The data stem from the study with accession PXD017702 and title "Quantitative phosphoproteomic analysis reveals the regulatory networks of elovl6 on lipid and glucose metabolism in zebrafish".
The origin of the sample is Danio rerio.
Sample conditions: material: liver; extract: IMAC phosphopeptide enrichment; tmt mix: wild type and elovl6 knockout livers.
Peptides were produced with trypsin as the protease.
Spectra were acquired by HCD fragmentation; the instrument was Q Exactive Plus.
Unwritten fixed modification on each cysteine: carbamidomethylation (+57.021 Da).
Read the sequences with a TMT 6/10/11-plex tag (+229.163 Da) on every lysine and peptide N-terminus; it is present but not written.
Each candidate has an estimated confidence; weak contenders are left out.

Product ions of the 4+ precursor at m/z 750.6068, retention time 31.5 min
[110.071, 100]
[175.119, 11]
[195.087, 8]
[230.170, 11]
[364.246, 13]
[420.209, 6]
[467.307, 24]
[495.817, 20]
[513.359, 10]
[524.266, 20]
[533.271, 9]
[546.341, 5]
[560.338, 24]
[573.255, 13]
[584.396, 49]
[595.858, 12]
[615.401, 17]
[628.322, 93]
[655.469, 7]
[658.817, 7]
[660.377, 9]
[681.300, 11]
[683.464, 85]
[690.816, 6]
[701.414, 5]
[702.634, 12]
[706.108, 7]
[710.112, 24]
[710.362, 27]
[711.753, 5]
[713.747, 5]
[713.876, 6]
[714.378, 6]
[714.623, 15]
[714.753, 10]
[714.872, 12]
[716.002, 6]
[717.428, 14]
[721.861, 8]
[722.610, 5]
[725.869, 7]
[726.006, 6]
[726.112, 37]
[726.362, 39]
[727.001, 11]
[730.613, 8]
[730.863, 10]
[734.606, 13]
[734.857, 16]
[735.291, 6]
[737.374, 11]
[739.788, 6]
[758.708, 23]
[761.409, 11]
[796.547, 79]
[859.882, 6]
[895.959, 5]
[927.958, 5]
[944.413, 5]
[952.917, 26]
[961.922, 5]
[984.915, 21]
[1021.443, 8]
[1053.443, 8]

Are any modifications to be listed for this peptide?
Yes, report oxidation on M14 and phosphorylation on S20.

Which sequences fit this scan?
LGLAVIHGEAESDM[+15.9949]ADGRHS[+79.9663]PPCVR (very strong)

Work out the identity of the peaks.
imm. H 110.071, y1 175.119, int HG 195.087, cleaved tag 230.170, b7^2 467.307, b8^2 495.817, b3 513.359, y9-98^2 524.266, b9^2 560.338, y9^2 573.255, b4 584.396, b10^2 595.858, y5 628.322, a5 655.469, b11^2 660.377, b5 683.464, y12-98^2 690.816, precursor-98^4 726.112, precursor-98^4+i 726.362, precursor-64^4 734.606, precursor-64^4+i 734.857, y19^3 735.291, b13^2 761.409, b6 796.547, b16^2 927.958, y18-98^2 984.915, y19-98^2 1053.443

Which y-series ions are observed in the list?
y1, y5, y9 and y19.